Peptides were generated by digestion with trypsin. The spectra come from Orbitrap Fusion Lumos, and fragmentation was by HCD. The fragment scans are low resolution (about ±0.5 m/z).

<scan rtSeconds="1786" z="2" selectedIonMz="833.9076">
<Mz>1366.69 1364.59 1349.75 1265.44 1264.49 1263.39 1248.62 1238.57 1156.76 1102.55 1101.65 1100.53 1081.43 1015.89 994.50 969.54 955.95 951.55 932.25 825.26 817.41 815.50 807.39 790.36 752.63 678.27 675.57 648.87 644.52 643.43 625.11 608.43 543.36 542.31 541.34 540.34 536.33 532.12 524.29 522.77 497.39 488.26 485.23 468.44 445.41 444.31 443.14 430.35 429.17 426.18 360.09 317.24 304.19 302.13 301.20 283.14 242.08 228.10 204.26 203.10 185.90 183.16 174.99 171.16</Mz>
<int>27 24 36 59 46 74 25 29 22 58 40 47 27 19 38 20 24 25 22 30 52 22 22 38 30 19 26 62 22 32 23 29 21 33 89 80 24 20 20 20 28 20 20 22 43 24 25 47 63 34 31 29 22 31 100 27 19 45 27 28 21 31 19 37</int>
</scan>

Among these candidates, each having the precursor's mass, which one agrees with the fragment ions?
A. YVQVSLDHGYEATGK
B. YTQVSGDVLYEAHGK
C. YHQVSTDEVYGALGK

C, i.e. YHQVSTDEVYGALGK. Matching the b and y ions to the spectrum gives 2 for A, 4 for B and 11 for C.

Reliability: 0.99
Fragment assignments:
mz,ion
283.14,b2-H2O
301.20,b2
317.24,y3
429.17,b3
445.41,y5
608.43,y6
752.63,y14 2+
825.26,prec-H2O 2+
951.55,y9
1238.57,y12
1366.69,y13